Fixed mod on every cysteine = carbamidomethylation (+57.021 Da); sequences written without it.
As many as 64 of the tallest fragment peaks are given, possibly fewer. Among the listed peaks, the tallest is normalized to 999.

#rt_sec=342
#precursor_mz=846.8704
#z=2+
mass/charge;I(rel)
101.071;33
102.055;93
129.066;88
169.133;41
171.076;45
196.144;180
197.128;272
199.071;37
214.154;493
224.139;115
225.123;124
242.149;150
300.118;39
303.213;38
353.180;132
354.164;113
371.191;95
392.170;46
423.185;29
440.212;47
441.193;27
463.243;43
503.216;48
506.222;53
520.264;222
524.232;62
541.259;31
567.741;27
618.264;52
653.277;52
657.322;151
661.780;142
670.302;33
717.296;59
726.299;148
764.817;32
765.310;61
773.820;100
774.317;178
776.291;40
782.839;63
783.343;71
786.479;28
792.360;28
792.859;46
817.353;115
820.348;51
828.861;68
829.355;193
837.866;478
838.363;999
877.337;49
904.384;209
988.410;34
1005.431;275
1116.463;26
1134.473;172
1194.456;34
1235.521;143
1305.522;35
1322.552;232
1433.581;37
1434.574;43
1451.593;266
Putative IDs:
* QIESTETSCHGCRK | 0.99
Mods: only the fixed ones
Chemical formula: C65H109N23O26S2
Error: -5.5 ppm
Intensity explained: 80%
Bond coverage: 13 of 13
Taxon: Homo sapiens
Order not fixed by the main ion series: none
Assigned peaks:
* 303.213 = y2
* 463.243 = y3
* 520.264 = y4
* 657.322 = y5
* 817.353 = y6
* 904.384 = y7
* 1005.431 = y8
* 503.216 = y8++
* 1134.473 = y9
* 567.741 = y9++
* 1235.521 = y10
* 618.264 = y10++
* 1322.552 = y11
* 661.780 = y11++
* 1451.593 = y12
* 726.299 = y12++
* 782.839 = y13++
* 242.149 = b2
* 371.191 = b3
* 773.820 = b13++
* 988.410 = y8-NH3
* 1116.463 = y9-H2O
* 1305.522 = y11-NH3
* 1433.581 = y12-H2O
* 1434.574 = y12-NH3
* 717.296 = y12-H2O++
* 224.139 = b2-H2O
* 225.123 = b2-NH3
* 353.180 = b3-H2O
* 354.164 = b3-NH3
* 440.212 = b4-H2O
* 441.193 = b4-NH3
* 541.259 = b5-H2O
* 670.302 = b6-H2O
* 764.817 = b13-H2O++
* 765.310 = b13-NH3++
* 101.071 = a1
* 214.154 = a2
* 837.866 = precursor-H2O++
* 838.363 = precursor-NH3++
* 102.055 = E immonium
* 774.317 = b13++ iso1
* 783.343 = y13++ iso1

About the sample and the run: Sample source (organism): Homo sapiens. Recorded for this sample: strain: HEK293; material: cells; extract: total proteome; method: SILAC labelling; fraction: 07. Peptides were produced with trypsin as the protease. The experiment used HCD for fragmentation.